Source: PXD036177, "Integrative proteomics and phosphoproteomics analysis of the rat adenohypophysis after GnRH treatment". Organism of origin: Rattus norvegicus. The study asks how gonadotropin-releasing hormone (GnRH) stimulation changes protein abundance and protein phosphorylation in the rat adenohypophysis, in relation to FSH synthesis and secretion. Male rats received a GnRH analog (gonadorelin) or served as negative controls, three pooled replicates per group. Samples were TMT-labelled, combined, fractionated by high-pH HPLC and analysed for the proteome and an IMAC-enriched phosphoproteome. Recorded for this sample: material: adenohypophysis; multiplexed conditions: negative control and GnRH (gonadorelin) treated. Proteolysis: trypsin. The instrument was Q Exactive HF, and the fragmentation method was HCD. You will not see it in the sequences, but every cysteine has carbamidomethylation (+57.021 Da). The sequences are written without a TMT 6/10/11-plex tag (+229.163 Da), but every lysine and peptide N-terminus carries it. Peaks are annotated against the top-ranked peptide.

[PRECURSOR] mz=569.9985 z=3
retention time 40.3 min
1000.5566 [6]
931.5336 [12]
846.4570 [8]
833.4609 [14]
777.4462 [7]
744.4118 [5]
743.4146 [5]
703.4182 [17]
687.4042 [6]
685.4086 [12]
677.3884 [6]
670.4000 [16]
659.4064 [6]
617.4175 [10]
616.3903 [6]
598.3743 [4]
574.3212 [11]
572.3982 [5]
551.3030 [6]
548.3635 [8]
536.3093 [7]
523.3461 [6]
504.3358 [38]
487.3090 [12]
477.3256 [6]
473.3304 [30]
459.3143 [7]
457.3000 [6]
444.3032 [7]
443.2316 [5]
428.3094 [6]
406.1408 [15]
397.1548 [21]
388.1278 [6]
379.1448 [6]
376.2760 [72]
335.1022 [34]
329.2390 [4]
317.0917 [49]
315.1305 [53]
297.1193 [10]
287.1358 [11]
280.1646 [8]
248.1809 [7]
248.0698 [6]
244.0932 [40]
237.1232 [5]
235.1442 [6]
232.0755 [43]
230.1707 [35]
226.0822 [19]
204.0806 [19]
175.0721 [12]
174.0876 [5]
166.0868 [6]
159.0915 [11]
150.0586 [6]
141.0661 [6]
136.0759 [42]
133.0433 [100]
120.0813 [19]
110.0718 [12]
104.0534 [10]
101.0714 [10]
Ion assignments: 376.2760 y1 +K, 504.3358 y2 +Q, 617.4175 y3 +L, 777.4462 y4 +C, 329.2390 b1 +V, 428.3094 b2 +V, 616.3903 b4 +ST, 703.4182 b5 +S, 931.5336 b7 +LD, 487.3090 y2-NH3, 598.3743 b4-H2O, 685.4086 b5-H2O, 101.0714 immonium Q, 133.0433 immonium C(cam), 230.1707 whole tag
Possible sequences:
#1 VVSTSLDCLQK (99%)
Monoisotopic mass: 1706.9643 Da | Mass error: +5.5 ppm | Matched intensity: 34% | Cleavages seen: 8 of 10 | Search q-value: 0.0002 | From protein: Brefeldin A-inhibited guanine nucleotide-exchange protein 2 (Arfgef2, Q7TSU1) | Position in protein: 83-93 | Protein's organism: Rattus norvegicus